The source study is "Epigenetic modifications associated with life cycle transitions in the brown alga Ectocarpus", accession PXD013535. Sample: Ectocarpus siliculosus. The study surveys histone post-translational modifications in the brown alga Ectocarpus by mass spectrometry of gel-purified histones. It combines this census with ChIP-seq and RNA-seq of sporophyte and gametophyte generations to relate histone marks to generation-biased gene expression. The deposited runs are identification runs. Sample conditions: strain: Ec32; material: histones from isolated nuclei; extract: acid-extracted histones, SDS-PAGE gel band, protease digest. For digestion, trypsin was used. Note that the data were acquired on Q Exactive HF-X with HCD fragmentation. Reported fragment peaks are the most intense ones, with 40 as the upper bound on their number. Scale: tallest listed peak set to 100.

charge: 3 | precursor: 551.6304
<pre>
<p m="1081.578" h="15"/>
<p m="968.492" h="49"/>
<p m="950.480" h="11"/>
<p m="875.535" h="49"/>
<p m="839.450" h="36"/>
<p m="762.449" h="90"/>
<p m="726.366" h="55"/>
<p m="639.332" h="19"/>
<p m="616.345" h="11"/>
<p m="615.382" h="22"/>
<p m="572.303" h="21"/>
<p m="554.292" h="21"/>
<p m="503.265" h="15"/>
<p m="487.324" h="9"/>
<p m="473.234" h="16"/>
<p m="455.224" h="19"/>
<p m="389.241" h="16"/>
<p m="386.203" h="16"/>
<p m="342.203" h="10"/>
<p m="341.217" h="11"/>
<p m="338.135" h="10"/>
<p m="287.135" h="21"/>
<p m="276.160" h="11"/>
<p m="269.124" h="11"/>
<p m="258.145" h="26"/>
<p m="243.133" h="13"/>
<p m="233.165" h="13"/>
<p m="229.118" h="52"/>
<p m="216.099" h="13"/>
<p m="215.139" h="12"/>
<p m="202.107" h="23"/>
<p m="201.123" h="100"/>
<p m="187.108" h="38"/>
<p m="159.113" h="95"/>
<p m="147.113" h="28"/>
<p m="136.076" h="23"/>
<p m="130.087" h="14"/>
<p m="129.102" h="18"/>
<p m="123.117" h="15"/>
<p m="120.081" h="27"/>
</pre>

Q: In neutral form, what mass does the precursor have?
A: In daltons, 1651.869, from (m/z − 1.00728) × 3.

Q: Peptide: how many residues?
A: It has 15 residues.

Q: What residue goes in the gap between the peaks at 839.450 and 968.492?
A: Between the peaks lies a gap of 129.042, matching glutamate (E), for which the residue mass is 129.043.

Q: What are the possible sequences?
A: SVASQVIELSSYLEK
P(correct): 99%

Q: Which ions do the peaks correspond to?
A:
* 201.123 = internal-LS
* 159.113 = a_2
* 726.366 = y_6
* 968.492 = y_8
* 187.108 = b_2
* 839.450 = y_7
* 147.113 = y_1
* 258.145 = b_3
* 136.076 = imm. Y
* 572.303 = b_6
* 554.292 = b_6-H2O
* 287.135 = internal-ASQ
* 455.224 = b_5-H2O
* 639.332 = y_5
* 129.102 = y_1-H2O
* 473.234 = b_5
* 389.241 = y_3
* 386.203 = internal-VASQ
* 1081.578 = y_9
* 130.087 = y_1-NH3
* 243.133 = internal-IE
* 216.099 = internal-SQ
* 215.139 = internal-IE-CO
* 950.480 = y_8-H2O
* 341.217 = internal-QVI
* 269.124 = internal-ASQ-H2O
* 338.135 = internal-SSY
* 342.203 = internal-VIE

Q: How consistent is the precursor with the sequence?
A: The calculated m/z equals 551.6296; accordingly, the error equals +1.5 ppm.